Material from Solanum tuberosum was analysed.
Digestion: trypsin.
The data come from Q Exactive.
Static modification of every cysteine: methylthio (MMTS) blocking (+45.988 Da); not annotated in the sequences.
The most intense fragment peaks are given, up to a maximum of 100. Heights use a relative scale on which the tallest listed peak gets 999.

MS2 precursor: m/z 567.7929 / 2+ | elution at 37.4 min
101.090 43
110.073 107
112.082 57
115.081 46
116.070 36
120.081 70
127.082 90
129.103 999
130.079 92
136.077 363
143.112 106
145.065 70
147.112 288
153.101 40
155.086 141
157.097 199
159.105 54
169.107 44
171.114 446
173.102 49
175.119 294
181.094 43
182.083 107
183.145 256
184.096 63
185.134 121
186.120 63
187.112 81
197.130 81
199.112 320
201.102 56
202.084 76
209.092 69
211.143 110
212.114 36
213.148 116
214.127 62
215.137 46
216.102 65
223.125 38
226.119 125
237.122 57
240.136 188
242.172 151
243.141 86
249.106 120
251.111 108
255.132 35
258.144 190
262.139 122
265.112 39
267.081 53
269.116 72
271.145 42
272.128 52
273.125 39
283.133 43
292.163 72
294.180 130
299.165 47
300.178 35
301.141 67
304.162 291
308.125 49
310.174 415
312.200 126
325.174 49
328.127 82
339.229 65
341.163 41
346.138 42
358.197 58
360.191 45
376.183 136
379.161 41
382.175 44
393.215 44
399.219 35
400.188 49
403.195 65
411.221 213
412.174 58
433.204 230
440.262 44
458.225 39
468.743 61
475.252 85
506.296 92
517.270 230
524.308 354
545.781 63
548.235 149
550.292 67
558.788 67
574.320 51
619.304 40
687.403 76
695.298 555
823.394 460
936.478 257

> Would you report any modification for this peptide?
Nope.

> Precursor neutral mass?
Multiplying (m/z − 1.00728) by 2 gives a neutral mass of 1133.571 Da.

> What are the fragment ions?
{"y1": 175.119, "y2": 304.162, "y3": 433.204, "y4": 548.235, "y5": 695.298, "y6": 823.394, "y7": 936.478, "y7++": 468.743, "y8++": 517.270, "b5++": 294.180, "y6-H2O++": 403.195, "b2-H2O": 181.094, "a2": 171.114, "parent-H2O++": 558.788, "immonium F": 120.081}

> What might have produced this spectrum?
TPLKFDEER
Match confidence: near certain, 99%
Could also be: none

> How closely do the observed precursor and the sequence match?
Expected m/z 567.7931; deviation -0.4 ppm.

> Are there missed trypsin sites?
1, C-terminal to K4.